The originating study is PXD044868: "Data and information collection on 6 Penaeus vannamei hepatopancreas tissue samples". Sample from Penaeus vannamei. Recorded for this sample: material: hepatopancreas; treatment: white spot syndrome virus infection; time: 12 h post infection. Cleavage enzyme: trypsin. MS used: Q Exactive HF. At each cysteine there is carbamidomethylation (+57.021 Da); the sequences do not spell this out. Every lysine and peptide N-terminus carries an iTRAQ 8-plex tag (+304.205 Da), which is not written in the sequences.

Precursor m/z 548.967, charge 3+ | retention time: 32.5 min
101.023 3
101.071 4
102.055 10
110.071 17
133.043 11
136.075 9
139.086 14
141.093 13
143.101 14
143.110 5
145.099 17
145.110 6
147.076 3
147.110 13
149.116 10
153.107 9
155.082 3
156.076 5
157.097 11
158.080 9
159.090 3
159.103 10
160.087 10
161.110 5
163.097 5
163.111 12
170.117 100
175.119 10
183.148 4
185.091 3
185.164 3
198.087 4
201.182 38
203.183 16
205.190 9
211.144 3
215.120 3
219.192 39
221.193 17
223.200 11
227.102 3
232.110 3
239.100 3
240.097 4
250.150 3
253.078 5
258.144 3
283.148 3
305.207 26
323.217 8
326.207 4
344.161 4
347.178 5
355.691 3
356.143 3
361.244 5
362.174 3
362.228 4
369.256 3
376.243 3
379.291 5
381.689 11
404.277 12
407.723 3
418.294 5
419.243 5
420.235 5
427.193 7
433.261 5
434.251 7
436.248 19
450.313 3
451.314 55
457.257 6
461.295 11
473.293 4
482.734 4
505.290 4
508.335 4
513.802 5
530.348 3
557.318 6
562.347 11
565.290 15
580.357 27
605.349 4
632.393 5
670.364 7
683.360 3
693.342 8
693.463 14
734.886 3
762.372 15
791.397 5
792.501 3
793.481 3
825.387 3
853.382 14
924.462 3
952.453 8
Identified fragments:
101.071: immonium Q
102.055: immonium E
133.043: immonium C(cam)
305.207: intact tag
436.248: b1
451.314: y1
562.347: y2-H2O
565.290: b2
580.357: y2
693.342: b3
792.501: y4
825.387: a4
853.382: b4
952.453: b5
What it could be:
  MEQCVIEK: 0.99
Mods: only the fixed ones | Backbone bonds with an ion: 7 of 7 | Protein match: Cystathionine beta-synthase (C7M84_021871, A0A3R7PF73) | Protein's organism: Penaeus vannamei | Precursor neutral mass: 1643.879 Da | Cleavage: one end was not made by the enzyme | Order taken from the database: none